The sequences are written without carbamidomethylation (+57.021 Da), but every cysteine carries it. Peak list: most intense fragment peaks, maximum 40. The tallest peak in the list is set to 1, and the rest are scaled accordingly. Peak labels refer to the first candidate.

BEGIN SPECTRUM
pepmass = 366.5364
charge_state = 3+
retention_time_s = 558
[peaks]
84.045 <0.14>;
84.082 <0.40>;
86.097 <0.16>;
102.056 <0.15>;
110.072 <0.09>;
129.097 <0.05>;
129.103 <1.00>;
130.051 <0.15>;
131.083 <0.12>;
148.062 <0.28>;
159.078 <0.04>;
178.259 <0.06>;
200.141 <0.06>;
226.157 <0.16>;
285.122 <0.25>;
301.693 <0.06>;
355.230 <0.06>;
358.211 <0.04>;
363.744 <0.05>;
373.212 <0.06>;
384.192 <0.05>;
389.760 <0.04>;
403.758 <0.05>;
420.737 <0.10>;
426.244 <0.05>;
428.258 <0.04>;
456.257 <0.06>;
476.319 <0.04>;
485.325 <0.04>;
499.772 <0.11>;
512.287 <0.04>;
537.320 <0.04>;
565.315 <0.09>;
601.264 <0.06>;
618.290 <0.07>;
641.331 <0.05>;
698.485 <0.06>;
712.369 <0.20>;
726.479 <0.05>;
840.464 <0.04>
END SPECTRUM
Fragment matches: y1 at 148.06 | y2 at 285.12 | y3 at 384.19 | y4 at 512.29 | y5 at 641.33 | y6 at 712.37 | y7 at 840.46 | y7++ at 420.74 | y8++ at 456.26 | y9++ at 499.77 | y1-H2O at 130.05 | int. SAKA at 358.21 | Imm-E-H2O at 84.05 | Imm-K-NH3 at 84.08 | Imm-E at 102.06 | Imm-H at 110.07
Call: VSAKAEKVHE - confident
Monoisotopic mass: 1096.5877 Da
Precursor error: -0.3 ppm
Intensity explained: 46%
Backbone bonds with an ion: 9 of 9
Species: Homo sapiens
Measured neutral mass: 1096.587 Da

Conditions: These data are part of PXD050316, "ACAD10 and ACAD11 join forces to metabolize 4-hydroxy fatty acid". The analysed material came from Homo sapiens. Sample details: material: cell lysate affinity pull-down; extract: anti-HA pull-down. Proteins were digested with Glu-C. Fragmentation: HCD; instrument: Orbitrap Fusion Lumos.